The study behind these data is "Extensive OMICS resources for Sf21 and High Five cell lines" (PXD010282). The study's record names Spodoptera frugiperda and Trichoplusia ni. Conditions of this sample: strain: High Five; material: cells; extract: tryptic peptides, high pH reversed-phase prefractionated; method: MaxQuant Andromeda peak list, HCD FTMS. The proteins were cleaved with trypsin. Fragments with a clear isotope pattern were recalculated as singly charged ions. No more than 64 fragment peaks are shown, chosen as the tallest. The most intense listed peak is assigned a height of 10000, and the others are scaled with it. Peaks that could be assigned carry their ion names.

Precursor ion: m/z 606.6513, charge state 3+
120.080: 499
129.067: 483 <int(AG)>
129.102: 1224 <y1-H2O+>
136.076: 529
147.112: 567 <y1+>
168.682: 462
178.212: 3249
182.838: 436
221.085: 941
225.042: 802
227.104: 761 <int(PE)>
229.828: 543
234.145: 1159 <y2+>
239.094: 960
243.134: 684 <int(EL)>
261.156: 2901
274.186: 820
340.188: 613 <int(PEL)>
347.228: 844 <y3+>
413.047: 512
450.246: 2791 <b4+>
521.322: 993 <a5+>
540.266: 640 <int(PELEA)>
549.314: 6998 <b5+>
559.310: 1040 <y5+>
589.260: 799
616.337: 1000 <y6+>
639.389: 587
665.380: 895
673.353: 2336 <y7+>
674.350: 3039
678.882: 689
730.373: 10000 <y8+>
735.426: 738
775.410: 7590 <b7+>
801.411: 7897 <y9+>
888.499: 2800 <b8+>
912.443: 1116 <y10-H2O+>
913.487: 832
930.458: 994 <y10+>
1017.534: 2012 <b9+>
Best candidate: AQLHVPELEAGGGPDLSK, confident, 99%
Molecular formula: C79H128N22O27; Calculated mass: 1816.9319 Da; Intensity explained: 73%; Cleavages seen: 12 of 17; Protein match: DNA ligase (LOC113494405, A0A7E5VJR0); Location: 543-560; Measured neutral mass: 1816.932 Da